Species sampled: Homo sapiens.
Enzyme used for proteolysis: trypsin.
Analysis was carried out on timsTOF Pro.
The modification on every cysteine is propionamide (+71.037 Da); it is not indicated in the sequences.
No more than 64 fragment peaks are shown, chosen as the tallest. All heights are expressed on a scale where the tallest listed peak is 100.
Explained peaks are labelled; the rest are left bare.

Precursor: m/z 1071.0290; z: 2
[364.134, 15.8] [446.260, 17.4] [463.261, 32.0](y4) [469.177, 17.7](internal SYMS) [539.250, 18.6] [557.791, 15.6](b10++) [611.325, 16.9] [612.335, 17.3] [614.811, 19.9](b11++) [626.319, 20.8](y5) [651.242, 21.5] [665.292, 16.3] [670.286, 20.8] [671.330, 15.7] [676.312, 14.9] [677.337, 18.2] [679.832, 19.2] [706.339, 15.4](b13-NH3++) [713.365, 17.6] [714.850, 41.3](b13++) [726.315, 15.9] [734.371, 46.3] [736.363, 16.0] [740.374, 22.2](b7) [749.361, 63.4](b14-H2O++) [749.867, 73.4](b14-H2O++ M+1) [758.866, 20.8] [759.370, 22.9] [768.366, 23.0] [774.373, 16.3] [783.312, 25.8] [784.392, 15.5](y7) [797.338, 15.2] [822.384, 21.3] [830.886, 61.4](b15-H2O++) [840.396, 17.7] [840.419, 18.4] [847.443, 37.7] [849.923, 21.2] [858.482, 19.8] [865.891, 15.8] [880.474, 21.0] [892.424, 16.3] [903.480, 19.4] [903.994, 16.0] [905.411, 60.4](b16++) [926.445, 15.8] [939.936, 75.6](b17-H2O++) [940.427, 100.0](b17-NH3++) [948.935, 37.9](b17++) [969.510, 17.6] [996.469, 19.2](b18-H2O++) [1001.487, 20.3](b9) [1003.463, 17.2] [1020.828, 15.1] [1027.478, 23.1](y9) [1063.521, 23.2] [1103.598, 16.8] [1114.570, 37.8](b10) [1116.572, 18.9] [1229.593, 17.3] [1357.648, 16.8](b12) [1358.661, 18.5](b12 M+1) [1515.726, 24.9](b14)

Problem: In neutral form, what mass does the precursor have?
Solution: It comes to 2140.043 Da, via (m/z − 1.00728) × 2.

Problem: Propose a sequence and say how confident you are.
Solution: GVFHGIENFINEASYMSIL, probability 0.99

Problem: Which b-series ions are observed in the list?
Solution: b7, b9, b10, b11, b12, b13, b14, b16 and b17.

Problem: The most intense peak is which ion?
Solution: The identity of the m/z 940.427 peak is b17-NH3++: the first 17 residues (GVFHGIENFINEASYMS), charge 2+ after loss of ammonia.

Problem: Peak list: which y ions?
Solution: y4, y5, y7 and y9.